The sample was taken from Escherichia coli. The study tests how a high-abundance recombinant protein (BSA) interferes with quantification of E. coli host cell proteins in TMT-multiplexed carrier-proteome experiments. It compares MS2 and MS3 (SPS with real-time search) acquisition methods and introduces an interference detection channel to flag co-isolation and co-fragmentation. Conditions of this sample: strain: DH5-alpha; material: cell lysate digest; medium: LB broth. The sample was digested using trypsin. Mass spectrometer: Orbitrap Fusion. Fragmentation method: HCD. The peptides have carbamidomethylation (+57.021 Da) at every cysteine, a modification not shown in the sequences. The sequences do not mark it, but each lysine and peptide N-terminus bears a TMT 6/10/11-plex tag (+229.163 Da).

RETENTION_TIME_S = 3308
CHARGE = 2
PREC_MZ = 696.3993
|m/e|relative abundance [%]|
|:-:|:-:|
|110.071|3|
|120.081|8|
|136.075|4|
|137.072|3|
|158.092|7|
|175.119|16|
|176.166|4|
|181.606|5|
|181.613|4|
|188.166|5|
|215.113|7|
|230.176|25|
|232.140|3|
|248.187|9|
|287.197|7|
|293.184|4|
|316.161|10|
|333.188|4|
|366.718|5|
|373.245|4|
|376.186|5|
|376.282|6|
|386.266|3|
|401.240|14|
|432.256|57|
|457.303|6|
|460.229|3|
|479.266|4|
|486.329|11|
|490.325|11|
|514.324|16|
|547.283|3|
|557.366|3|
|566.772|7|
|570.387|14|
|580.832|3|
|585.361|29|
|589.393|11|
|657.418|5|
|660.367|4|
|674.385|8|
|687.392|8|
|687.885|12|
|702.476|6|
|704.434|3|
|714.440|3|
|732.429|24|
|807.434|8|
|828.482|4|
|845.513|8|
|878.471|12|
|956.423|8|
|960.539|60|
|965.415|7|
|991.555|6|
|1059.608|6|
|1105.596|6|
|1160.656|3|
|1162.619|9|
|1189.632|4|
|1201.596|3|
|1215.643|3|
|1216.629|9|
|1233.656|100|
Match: GNLAFLDVTGR (99%)
Modifications: only the fixed ones | Chemical formula: C59[13C]4H103N16[15N]O18 | Calculated monoisotopic mass: 1390.7772 Da | Precursor mass error: +4.9 ppm | Matched intensity: 53% | Bond coverage: 10 of 10 | Species: Escherichia coli | Termini: one end was not made by the enzyme | Order not shown by the fragments: none
Assignments:
  175.119 y1
  232.140 y2
  333.188 y3
  432.256 y4
  547.283 y5
  660.367 y6
  807.434 y7
  878.471 y8
  991.555 y9
  1105.596 y10
  401.240 b2
  514.324 b3
  585.361 b4
  732.429 b5
  845.513 b6
  960.539 b7
  1059.608 b8
  1160.656 b9
  158.092 y1-NH3
  215.113 y2-NH3
  316.161 y3-NH3
  828.482 b6-NH3
  373.245 a2
  486.329 a3
  704.434 a5
  687.392 precursor-H2O^2
  687.885 precursor-NH3^2
  376.186 FLD internal
  120.081 Imm-F